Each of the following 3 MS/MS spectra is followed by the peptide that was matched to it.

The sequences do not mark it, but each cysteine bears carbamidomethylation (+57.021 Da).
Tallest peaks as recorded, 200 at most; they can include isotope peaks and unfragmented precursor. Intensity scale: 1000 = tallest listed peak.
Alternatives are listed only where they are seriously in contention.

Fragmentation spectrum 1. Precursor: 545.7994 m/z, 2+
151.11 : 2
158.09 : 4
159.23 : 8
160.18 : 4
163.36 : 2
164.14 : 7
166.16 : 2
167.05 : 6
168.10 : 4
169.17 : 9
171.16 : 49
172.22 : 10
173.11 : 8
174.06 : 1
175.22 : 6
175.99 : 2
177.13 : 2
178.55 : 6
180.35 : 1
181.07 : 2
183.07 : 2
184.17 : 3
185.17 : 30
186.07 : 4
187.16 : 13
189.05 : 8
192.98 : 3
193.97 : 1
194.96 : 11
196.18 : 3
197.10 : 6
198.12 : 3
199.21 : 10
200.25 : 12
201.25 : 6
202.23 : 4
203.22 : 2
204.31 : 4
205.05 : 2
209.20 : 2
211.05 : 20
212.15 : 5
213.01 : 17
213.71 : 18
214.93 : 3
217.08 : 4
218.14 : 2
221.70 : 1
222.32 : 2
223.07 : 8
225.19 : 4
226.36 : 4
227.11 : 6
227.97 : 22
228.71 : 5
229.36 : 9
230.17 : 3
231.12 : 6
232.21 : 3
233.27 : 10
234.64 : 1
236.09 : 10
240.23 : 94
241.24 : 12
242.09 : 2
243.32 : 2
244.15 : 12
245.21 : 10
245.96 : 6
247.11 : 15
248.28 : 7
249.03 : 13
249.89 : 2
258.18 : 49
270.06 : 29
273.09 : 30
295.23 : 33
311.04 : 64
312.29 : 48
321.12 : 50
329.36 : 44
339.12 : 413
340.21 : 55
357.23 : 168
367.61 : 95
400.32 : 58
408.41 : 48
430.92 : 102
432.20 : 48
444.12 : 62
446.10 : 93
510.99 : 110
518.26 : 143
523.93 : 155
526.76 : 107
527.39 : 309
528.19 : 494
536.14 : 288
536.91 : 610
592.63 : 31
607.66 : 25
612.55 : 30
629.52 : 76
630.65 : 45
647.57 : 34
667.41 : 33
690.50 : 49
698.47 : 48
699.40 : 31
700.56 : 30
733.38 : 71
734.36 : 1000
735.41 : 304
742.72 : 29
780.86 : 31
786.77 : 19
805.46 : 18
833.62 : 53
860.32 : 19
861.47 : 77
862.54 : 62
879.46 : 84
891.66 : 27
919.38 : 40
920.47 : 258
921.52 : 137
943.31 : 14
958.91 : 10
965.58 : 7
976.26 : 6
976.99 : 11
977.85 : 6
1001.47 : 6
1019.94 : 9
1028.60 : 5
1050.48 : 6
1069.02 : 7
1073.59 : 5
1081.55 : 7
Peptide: AVSVPASFFR(+10.01)
Confidence: probable
Molecular formula: C45[13C]6H77N9[15N]4O13
Calculated monoisotopic mass: 1089.5846 Da
Residues whose order the peaks leave open: A1-V2, P5-F9
Fragment matches: b2 at 171.16 | y1 at 185.17 | b3-18 at 240.23 | b3 at 258.18 | b4-18 at 339.12 | b4 at 357.23 | y6^2+ at 367.61 | precursor-18^2+ at 536.91 | y6 at 734.36 | y6 13C at 735.41 | y7 at 833.62 | y8 at 920.47 | y8 13C at 921.52

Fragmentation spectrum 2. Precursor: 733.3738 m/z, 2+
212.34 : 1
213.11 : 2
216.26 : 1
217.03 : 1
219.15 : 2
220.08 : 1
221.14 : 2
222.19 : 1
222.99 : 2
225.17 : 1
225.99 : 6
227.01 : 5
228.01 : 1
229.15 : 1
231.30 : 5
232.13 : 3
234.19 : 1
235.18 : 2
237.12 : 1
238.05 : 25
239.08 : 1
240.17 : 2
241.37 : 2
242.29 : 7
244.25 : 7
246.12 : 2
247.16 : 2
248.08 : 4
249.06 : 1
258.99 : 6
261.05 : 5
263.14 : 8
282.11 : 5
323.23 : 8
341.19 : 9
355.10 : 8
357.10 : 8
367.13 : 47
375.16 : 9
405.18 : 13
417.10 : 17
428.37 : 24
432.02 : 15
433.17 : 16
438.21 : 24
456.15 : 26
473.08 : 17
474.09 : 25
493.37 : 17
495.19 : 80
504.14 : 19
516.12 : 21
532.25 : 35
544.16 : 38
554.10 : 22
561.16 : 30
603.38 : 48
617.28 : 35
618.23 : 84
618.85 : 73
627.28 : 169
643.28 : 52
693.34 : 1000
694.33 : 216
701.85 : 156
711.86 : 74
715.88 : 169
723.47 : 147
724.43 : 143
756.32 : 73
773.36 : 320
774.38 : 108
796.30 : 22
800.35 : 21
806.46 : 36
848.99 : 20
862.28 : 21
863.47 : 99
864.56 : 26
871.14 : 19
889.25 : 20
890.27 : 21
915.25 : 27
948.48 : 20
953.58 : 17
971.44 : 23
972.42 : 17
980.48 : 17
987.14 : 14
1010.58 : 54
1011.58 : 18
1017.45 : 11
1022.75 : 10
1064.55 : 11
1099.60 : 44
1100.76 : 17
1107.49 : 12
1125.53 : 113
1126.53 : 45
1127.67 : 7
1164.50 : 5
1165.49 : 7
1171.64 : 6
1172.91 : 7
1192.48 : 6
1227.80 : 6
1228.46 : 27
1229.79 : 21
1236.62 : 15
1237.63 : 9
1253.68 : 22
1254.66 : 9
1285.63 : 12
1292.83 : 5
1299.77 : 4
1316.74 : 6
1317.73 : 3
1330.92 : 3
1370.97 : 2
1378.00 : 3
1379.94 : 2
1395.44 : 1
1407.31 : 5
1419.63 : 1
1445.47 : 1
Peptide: VLQDM(+15.99)GLPTGAEGR(+6.02)
Confidence: confident
Molecular formula: C54[13C]6H102N18O22S
Calculated monoisotopic mass: 1464.7338 Da
Residues whose order the peaks leave open: V1-L2, P8-T9, G10-A11, G13-R14
Fragment matches: y2 at 238.05 | y3 at 367.13 | a4 at 428.37 | b4 at 456.15 | y5 at 495.19 | b5 at 603.38 | y12-18^2+ at 618.23 | y12^2+ at 627.28 | b6-17 at 643.28 | y7 at 693.34 | y7 13C at 694.33 | b7-17 at 756.32 | b7 at 773.36 | b7 13C at 774.38 | y8 at 806.46 | y9 at 863.47 | y9 13C at 864.56 | b9 at 971.44 | b9 13C at 972.42 | b11 at 1099.60 | b11 13C at 1100.76 | y11 at 1125.53 | y11 13C at 1126.53 | b12 at 1228.46 | y12 at 1253.68 | y12 13C at 1254.66

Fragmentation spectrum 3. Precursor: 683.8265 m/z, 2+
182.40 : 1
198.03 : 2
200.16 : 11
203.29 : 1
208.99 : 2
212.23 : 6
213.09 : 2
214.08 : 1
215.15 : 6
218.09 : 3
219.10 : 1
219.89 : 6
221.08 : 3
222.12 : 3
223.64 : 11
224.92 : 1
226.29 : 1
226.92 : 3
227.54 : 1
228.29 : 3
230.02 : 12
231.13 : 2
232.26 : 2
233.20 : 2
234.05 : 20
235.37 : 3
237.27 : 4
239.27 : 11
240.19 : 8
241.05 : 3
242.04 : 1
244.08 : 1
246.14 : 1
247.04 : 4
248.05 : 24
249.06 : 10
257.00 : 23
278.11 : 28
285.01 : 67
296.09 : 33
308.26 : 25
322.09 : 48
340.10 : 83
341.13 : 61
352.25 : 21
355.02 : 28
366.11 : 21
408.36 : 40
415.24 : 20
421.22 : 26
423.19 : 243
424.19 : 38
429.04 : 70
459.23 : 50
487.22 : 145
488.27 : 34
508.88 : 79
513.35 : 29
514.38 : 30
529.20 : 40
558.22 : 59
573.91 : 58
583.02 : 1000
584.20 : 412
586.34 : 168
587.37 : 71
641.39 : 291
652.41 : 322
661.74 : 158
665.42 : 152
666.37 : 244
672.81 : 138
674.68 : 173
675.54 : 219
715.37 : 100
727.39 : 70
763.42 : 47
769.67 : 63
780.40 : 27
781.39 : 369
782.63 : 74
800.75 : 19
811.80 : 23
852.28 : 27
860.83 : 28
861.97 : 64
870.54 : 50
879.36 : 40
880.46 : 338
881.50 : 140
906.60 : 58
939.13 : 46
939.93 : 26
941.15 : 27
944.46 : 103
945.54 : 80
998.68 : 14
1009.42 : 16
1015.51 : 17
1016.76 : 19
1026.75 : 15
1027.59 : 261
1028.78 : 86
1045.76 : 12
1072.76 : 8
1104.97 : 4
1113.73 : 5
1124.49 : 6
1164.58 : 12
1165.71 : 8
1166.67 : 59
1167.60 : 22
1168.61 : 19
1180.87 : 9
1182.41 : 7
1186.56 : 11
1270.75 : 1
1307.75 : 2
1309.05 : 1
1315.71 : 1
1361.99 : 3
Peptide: TTHFVEGGDAGNR(+6.02)
Confidence: confident
Molecular formula: C50[13C]6H85N19O21
Calculated monoisotopic mass: 1365.6369 Da
Residues whose order the peaks leave open: G7-D9, G11-R13
Fragment matches: y2-17 at 278.11 | b3-18 at 322.09 | b3 at 340.10 | y3 at 352.25 | y4 at 423.19 | y4 13C at 424.19 | a4 at 459.23 | b4 at 487.22 | b4 13C at 488.27 | y10^2+ at 514.38 | y11^2+ at 583.02 | b5 at 586.34 | b5 13C at 587.37 | y7 at 652.41 | precursor-18^2+ at 674.68 | b6 at 715.37 | y8-18 at 763.42 | y8 at 781.39 | y9 at 880.46 | y9 13C at 881.50 | b9 at 944.46 | y10 at 1027.59 | y10 13C at 1028.78

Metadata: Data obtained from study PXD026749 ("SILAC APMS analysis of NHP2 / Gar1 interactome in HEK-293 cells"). This sample is of Homo sapiens origin. Peptides were produced with trypsin as the protease. The mass spectrometer was LTQ Orbitrap Elite. Fragment m/z values are accurate only to about 0.5.